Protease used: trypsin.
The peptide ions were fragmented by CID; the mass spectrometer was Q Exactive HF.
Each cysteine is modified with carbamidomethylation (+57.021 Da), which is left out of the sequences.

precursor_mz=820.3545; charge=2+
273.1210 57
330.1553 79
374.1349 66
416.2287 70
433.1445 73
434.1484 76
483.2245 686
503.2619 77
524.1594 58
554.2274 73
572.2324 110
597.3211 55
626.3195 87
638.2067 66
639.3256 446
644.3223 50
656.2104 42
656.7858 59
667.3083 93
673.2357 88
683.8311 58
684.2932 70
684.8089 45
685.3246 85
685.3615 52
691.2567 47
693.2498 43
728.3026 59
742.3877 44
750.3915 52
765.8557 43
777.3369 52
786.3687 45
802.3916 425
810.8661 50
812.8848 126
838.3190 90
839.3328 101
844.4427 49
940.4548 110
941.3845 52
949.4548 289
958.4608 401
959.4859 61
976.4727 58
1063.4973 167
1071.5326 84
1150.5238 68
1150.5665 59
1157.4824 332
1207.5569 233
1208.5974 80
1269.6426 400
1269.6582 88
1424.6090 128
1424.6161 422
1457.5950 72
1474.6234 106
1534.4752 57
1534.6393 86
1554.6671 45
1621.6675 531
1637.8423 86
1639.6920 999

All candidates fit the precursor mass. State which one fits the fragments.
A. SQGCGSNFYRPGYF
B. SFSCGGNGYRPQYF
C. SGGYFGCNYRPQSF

A (SQGCGSNFYRPGYF). Matching the b and y ions to the spectrum gives 15 for A, 1 for B and 1 for C.

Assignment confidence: confident, 99%
Fragment annotation: 273.1210: b3, 433.1445: b4, 483.2245: y4, 639.3256: y5, 673.2357: b7-H2O, 684.2932: y11++, 691.2567: b7, 802.3916: y6, 838.3190: b8, 949.4548: y7, 1063.4973: y8, 1150.5238: y9, 1157.4824: b10, 1207.5569: y10, 1424.6090: y12, 1457.5950: b13-NH3, 1474.6234: b13, 1534.6393: y13-H2O, 1639.6920: parent